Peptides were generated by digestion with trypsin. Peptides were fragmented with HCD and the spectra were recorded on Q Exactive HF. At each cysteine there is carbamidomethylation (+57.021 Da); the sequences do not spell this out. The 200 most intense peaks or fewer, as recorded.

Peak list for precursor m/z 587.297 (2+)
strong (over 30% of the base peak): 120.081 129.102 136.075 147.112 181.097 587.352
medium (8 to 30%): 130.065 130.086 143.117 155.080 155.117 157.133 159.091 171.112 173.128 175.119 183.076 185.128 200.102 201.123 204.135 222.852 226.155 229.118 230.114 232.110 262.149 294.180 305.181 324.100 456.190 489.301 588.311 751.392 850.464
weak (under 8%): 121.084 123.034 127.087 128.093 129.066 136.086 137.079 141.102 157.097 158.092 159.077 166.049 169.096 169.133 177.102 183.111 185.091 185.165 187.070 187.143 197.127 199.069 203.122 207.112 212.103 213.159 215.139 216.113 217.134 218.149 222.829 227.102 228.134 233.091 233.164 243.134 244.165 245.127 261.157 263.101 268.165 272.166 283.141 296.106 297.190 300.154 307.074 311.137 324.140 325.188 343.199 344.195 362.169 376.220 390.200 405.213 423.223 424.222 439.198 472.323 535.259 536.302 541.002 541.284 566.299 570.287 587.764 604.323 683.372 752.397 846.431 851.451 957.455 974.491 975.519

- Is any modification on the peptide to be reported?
  No, there is none to report.

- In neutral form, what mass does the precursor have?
  With 1.00728 as the proton mass, (m/z − 1.00728) × 2 = 1172.579 Da.

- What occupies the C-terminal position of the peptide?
  Residue: lysine (K).

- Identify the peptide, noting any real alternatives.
  AQQYFLEFK (99%)

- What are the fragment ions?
  immonium Y = 136.075, immonium F = 120.081, y1-H2O = 129.102, y1 = 147.112, b2 = 200.102, y1-NH3 = 130.086, y2 = 294.180, b2-NH3 = 183.076, y6 = 846.431, immonium F 13C = 121.084, y3 = 423.223, y7-NH3 = 957.455, immonium Y 13C = 137.079, y3-H2O = 405.213, y4 = 536.302, b3-NH3 = 311.137, internal-QYF = 439.198, internal-YFL = 424.222, y7 = 974.491, y5 = 683.372, internal-FLE = 390.200

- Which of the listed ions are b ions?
  b2.